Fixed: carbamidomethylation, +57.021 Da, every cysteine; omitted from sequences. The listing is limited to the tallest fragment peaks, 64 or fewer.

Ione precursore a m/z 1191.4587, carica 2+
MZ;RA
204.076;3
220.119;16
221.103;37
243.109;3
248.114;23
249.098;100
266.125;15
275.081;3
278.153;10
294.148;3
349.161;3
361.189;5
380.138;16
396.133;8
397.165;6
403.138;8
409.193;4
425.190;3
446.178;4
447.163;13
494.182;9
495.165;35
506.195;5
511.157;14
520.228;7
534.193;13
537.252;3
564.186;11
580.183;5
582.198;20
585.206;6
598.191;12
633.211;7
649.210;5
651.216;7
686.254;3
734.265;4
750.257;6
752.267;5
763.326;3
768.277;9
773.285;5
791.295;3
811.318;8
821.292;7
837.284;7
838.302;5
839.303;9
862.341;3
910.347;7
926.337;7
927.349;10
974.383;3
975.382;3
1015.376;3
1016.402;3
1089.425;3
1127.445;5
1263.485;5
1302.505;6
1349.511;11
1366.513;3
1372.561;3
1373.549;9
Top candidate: QHM(ox)DSSTSAASSSN(deam)YCNQMMK
Probability correct: 30%
Alternatives: QHMDSSTSAASSSN(deam)YCNQM(ox)MK (prob. 25%); QHMDSSTSAASSSN(deam)YCNQMM(ox)K (prob. 15%); QHM(ox)DSSTSAASSSNYCNQMMK as its M+1 isotope (prob. 10%)
Measured neutral mass: 2380.903 Da
Peak annotations, assuming the first: b(2)-H2O 248.114 | b(2)-NH3 249.098 | b(2) 266.125 | y(2) 278.153 | b(3)-CH4SO 349.161 | b(3)-NH3 396.133 | int CNQ 403.138 | y(3) 409.193 | b(4)-NH3 511.157 | y(4)-NH3 520.228 | y(4) 537.252 | b(5)-NH3 598.191 | y(6) 811.318 | y(7) 974.383 | y(7) 13C 975.382 | b(10)-NH3 1015.376 | y(8) 1089.425 | y(20)++ 1127.445 | y(10) 1263.485

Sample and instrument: organism=Homo sapiens. Sample conditions: strain: SupT1; material: virion RNA interactome capture eluate (oligo(dT) capture of purified viral particles). The digestion used trypsin. For these measurements the instrument was Q Exactive. Fragment peaks have been charge-reduced to 1+ wherever their charge could be determined.